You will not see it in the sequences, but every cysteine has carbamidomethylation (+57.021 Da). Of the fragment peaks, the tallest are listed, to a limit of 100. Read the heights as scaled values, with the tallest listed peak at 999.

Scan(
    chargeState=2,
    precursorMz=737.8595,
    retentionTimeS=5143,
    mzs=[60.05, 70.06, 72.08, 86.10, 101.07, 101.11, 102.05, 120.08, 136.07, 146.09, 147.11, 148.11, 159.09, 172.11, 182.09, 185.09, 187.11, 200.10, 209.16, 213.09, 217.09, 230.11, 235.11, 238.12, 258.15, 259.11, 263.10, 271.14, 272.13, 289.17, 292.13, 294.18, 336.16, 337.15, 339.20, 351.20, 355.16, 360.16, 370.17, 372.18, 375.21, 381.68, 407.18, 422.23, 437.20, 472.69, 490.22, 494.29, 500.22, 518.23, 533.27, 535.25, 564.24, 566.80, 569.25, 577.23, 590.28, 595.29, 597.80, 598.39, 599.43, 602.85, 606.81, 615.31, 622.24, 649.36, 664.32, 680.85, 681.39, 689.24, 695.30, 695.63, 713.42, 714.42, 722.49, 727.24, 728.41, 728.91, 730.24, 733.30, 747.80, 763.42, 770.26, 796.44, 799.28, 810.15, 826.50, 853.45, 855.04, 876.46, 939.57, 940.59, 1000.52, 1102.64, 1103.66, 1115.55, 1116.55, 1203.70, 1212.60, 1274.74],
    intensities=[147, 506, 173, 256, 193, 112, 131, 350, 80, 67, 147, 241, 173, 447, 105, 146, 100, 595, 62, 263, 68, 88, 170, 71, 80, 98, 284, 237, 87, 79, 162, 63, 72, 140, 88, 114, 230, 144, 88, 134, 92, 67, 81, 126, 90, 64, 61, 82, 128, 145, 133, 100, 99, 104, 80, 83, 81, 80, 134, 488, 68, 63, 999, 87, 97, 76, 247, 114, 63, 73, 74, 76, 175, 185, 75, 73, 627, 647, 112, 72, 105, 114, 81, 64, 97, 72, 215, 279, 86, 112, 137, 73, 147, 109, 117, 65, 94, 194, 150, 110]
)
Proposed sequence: FDPDFGFVQFQK (high)
Modified residues: none
Formula: C72H95N15O19
Precursor error: +7.8 ppm
Share of listed intensity explained: 29%
Cleavages seen: 9 of 11
Taxon: Haloferax mediterranei
Neutral mass: 1473.704 Da
Order not fixed by the main ion series: V8-Q9, F10-Q11
Labelled peaks: 606.81 [y10²⁺] | 70.06 [immonium P] | 120.08 [immonium F] | 263.10 [b2] | 853.45 [y7] | 664.32 [y11²⁺] | 72.08 [immonium V] | 235.11 [a2] | 1212.60 [y10] | 1000.52 [y8] | 147.11 [y1] | 360.16 [b3] | 597.80 [y10-H2O²⁺] | 533.27 [y4-NH3] | 422.23 [y3] | 101.11 [immonium K] | 622.24 [b5] | 258.15 [y2-NH3] | 649.36 [y5] | 1115.55 [y9] | 796.44 [y6]

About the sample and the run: Source organism: Haloferax mediterranei ATCC 33500. Recorded for this sample: strain: R-4 (ATCC 33500); material: membrane fraction (detergent micelles); genotype: wild type; treatment: anaerobic with 50 mM nitrate (denitrifying); time: 6 days anaerobic incubation; medium: 20% salt water with 0.5% yeast extract; extract: Triton X-100 solubilised membrane proteins; method: reversed-phase peptide LC, positive ESI QTOF, Auto MS/MS. Digestion: trypsin. The fragmentation method was CID.